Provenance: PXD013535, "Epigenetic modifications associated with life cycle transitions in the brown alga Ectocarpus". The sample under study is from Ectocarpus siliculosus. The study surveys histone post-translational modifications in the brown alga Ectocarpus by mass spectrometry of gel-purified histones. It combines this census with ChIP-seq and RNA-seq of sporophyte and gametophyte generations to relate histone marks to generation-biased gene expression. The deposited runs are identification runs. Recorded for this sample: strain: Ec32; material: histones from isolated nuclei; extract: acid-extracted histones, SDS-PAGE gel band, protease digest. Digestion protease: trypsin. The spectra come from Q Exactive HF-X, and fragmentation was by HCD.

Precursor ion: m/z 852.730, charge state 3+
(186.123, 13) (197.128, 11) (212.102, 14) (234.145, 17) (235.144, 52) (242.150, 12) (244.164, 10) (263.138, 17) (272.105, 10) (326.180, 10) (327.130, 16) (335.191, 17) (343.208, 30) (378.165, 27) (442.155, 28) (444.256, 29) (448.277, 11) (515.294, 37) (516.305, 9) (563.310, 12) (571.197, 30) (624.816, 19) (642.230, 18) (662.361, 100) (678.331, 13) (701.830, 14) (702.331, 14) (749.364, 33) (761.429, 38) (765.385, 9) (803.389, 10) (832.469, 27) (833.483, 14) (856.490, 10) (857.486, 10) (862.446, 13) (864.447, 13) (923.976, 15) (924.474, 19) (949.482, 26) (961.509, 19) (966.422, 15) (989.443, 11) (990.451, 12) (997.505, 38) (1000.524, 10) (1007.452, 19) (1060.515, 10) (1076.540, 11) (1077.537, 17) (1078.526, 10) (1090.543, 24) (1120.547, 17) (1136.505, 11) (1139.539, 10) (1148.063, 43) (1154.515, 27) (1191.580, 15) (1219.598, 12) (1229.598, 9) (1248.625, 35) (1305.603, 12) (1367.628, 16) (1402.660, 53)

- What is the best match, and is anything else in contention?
    QLLDFADM(+15.99)GFPNDDEAVFATPAR, probability 99%

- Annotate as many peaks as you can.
  y3 (343.208), y4 (444.256), y5 (515.294), y6 (662.361), y7 (761.429), y8 (832.469), y9 (961.509), y10 (1076.540), y11 (1191.580), y12 (1305.603), y13 (1402.660), y13^2+ (701.830), b2 (242.150), b7 (803.389), b9 (1007.452), b10 (1154.515), y3-17 (326.180), b9-18 (989.443), b10-18 (1136.505), int. PND (327.130), int. PNDD (442.155), int. PNDDE (571.197), y13^2+ M+1 (702.331), b9-18 M+1 (990.451)
Likely interfering peptide: VYDWFEERLEIQSIADDITSK (3+, m/z 853.09): y2 (234.145), b2 (263.138), y3 (335.191), b3 (378.165), y4 (448.277), y6 (678.331), y7 (749.364), y8 (862.446), y9 (949.482), y10 (1077.537), b10 (1367.628)